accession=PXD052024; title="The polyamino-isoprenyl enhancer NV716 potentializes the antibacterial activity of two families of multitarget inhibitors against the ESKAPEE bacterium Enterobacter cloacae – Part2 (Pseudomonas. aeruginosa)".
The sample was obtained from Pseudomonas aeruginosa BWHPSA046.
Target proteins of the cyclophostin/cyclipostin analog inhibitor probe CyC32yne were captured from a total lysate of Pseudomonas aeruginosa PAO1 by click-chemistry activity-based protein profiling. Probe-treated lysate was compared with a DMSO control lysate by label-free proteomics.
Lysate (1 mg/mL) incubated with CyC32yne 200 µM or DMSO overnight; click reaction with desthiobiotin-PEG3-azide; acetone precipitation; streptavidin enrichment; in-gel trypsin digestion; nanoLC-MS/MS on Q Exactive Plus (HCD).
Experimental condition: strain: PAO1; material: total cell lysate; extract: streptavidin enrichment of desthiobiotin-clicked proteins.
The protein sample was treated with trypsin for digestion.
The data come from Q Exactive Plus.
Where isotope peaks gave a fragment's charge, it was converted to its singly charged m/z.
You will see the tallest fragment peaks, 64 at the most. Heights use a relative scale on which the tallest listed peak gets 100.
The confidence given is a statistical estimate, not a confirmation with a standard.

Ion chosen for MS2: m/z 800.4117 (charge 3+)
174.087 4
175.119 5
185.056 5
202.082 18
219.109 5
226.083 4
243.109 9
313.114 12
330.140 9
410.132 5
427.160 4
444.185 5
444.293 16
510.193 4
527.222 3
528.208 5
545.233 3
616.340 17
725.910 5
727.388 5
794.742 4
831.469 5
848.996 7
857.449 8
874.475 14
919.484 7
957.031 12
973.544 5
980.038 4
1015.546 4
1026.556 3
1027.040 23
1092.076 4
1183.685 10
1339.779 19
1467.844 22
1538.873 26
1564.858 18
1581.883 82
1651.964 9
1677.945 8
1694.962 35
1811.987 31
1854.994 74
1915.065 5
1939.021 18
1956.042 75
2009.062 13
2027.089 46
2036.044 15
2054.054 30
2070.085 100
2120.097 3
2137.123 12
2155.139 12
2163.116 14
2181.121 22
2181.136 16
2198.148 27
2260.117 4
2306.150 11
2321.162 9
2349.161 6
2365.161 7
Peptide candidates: no reliable match